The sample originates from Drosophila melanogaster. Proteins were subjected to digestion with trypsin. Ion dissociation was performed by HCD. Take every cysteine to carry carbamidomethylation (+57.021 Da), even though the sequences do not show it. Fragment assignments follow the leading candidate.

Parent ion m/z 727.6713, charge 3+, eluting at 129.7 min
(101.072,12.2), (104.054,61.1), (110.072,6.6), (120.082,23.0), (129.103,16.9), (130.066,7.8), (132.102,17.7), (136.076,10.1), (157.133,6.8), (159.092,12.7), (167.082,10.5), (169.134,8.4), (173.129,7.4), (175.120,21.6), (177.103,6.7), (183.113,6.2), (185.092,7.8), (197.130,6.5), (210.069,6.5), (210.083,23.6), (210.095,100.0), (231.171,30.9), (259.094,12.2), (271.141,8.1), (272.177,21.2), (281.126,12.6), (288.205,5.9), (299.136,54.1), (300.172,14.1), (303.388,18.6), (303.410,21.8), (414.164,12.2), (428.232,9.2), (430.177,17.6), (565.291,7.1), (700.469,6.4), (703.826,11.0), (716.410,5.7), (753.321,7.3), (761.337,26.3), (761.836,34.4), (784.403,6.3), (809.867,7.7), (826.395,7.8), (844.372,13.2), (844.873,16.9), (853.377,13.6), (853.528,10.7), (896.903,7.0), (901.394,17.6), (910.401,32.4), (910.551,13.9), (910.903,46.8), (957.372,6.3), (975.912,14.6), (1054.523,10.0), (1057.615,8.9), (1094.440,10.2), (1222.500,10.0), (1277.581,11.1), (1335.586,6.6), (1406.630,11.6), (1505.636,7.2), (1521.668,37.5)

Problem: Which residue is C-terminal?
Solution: L/I (leucine or isoleucine).

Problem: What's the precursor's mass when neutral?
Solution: The calculation (m/z − 1.00728) × 3 returns 2179.992 Da.

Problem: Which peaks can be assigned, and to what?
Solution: 101.072 imm Q, 104.054 imm M, 110.072 imm H, 120.082 imm F, 132.102 y1, 136.076 imm Y, 159.092 imm W, 167.082 int PS-H2O, 185.092 int PS, 231.171 y2, 272.177 a2, 281.126 int PSN-H2O, 299.136 int PSN, 300.172 b2, 414.164 int DPSN, 428.232 b3, 430.177 int PSNM, 565.291 b4, 703.826 b10^2, 761.337 b11^2, 761.836 b11^2 13C, 809.867 b12^2, 844.372 b13-H2O^2, 844.873 b13-NH3^2, 853.377 b13^2, 901.394 b14-H2O^2, 910.401 b14^2, 910.903 b14^2 13C, 1406.630 b10, 1521.668 b11

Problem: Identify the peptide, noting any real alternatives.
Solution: WLQHFRDYMEDPSNMVL (confidence 99%)

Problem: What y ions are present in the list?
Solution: y1 and y2.

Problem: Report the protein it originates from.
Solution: dihydrolipoyllysine-residue acetyltransferase (Dlat, Q9VM14), residues 496 to 512; number of other genes with the same peptide: 1.